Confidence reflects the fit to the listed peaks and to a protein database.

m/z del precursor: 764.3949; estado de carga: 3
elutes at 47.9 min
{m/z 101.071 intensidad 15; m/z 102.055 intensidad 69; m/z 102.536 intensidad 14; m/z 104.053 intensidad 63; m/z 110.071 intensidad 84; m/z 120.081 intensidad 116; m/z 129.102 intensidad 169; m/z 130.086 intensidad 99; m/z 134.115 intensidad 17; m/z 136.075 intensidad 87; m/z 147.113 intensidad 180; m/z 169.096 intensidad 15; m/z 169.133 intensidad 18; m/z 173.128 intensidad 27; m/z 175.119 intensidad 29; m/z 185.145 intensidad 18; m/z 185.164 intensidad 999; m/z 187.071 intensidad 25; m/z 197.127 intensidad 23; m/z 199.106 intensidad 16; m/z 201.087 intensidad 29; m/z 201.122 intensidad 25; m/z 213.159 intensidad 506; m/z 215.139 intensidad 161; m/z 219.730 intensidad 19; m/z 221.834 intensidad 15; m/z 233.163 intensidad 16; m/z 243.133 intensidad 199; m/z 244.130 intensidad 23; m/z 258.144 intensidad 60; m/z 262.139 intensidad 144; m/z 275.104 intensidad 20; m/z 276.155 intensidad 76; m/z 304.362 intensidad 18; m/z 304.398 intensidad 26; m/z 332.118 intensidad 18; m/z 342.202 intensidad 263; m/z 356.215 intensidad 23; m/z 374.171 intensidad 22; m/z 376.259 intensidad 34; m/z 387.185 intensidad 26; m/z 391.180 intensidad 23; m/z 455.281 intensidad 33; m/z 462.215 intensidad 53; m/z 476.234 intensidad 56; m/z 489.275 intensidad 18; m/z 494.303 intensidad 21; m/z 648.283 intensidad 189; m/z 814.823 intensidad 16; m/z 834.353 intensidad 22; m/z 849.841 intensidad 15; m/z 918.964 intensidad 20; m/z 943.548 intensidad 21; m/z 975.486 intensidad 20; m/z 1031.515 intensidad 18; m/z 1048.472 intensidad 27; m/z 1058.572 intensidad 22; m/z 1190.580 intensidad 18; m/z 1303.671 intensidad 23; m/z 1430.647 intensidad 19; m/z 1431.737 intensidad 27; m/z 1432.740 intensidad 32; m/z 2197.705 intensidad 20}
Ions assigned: no assignments
Peptide call: unidentified
Precursor neutral mass: 2290.163 Da

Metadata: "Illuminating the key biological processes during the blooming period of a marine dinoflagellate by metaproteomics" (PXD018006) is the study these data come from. The material is from Prorocentrum donghaiense. Sample conditions: material: cells (field phytoplankton); setting: coastal sea, dinoflagellate bloom area; extract: tryptic peptides, high-pH reversed-phase fraction. The sample was digested using trypsin. Acquisition details: instrument Q Exactive HF, fragmentation HCD.